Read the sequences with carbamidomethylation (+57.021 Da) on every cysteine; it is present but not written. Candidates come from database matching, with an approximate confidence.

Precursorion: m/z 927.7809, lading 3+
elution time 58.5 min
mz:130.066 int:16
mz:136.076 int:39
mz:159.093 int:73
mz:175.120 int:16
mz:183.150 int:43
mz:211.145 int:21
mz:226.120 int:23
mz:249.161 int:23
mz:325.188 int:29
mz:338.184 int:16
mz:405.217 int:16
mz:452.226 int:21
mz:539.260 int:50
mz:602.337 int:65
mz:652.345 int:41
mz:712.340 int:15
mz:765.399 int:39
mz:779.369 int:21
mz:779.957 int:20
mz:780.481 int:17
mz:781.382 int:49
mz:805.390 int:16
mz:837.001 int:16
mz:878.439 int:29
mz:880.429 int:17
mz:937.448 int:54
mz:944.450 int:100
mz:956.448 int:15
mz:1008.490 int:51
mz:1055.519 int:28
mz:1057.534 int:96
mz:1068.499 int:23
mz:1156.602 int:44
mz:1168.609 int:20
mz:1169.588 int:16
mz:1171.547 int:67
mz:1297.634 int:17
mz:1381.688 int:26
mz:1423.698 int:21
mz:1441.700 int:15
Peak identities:
602.337	y5
765.399	y6
880.429	y7
937.448	y8
1008.490	y9
1171.547	y10
1381.688	y12
405.217	b3
1068.499	b8
249.161	a2
325.188	int. NPI
136.076	immonium Y
159.093	immonium W
Assignment: YLQFCLGWFANPIYAGDYPQVMK [90%]
Precursor error: +2.8 ppm
Matched intensity: 39%
Bonds covered: 9 of 22
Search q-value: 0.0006
Measured neutral mass: 2780.321 Da
Residues whose order the peaks leave open: Y1-Q3, F4-W8, F9-N11, P12-I13, P19-K23

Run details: The sample under study is from Homo sapiens. Sample details: material: lens fiber cells; extract: urea-insoluble fraction; lens region: outer nucleus. Digestion: trypsin. Note that the data were acquired on Q Exactive with HCD fragmentation.